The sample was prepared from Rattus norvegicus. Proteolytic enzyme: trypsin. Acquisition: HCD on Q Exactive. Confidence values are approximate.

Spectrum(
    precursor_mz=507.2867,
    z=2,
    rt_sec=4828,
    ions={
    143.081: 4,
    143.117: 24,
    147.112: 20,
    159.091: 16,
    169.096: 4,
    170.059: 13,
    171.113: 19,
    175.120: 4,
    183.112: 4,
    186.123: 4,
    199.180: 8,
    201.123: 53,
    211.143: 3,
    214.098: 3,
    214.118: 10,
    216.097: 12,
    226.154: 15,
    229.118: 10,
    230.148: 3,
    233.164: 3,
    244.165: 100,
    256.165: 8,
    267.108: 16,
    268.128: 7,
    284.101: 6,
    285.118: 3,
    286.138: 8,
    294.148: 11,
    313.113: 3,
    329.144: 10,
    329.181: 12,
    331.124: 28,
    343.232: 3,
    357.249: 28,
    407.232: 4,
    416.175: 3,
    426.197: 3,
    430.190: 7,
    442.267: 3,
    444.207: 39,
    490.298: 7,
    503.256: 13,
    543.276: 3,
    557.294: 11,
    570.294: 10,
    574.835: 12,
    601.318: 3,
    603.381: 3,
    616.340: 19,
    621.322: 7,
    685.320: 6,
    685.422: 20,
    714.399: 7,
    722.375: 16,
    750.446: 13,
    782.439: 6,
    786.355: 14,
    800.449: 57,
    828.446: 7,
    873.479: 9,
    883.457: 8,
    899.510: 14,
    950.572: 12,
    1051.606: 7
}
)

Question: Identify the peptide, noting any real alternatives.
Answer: [+43.0058]-AVDSQILPK, probable, 85%

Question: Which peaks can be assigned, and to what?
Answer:
244.17	y2
800.45	y7
444.21	int. DSQI
331.12	int. DSQ
357.25	y3
685.42	y6
147.11	y1
226.15	y2-H2O
899.51	y8
329.18	int. SQI
214.12	b2
329.14	b3
430.19	int. VDSQ
782.44	y7-H2O
186.12	a2
313.11	int. DSQ-H2O
416.18	b4
442.27	int. SQIL

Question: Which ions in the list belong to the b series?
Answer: b2, b3 and b4.

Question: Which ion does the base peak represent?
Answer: At m/z 244.165: y2, corresponding to the last 2 residues (PK), charge 1+.

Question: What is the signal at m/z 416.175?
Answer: Identity of m/z 416.175: b4 - the first 4 residues (AVDS), charge 1+.